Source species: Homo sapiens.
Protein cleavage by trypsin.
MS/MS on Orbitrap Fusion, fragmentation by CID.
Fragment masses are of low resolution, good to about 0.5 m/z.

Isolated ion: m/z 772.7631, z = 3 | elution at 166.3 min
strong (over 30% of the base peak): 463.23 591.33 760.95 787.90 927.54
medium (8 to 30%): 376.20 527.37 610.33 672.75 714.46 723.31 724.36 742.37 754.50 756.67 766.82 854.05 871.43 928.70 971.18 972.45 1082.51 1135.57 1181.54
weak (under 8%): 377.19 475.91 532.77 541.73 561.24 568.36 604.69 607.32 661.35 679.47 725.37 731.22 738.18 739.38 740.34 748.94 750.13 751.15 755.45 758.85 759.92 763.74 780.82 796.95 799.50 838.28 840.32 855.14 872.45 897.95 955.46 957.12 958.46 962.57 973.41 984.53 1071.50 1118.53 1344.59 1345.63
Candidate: (+229.16)-ALLSGAGPADVYTFNFSK(+229.16) [0.99]
PTMs: a TMT 6/10/11-plex tag on the N-terminus and a TMT 6/10/11-plex tag on K18
Formula: C102[13C]8H168N22[15N]2O30
Theoretical neutral mass: 2315.2567 Da
Error: +4.6 ppm
Explained intensity: 71%
Cleavages seen: 11 of 17
Source protein: DNA repair protein XRCC4 (XRCC4, Q13426)
Precursor neutral mass: 2315.267 Da
Explained peaks: b16^2 927.54; y2 463.23; b11^2 591.33; y12^2 787.90; b17^2 971.18; y1 376.20; y4 724.36; b13^2 723.31; b12^2 672.75; y7 1135.57; y3 610.33; b15^2 854.05; b6 742.37; y6 972.45; y5 871.43; b11 1181.54; b13-18^2 or a6 714.46; precursor-18^3 766.82; b10 1082.51; b3 527.37; b10^2 541.73; b14^2 796.95; b12 1344.59; y4 M+1 725.37; b10-18^2 532.77; y6 M+1 973.41; y1 M+1 377.19; b7 799.50; y7^2 568.36; y7-17 1118.53; b12 M+1 1345.63; y5 M+1 872.45; y6-17 955.46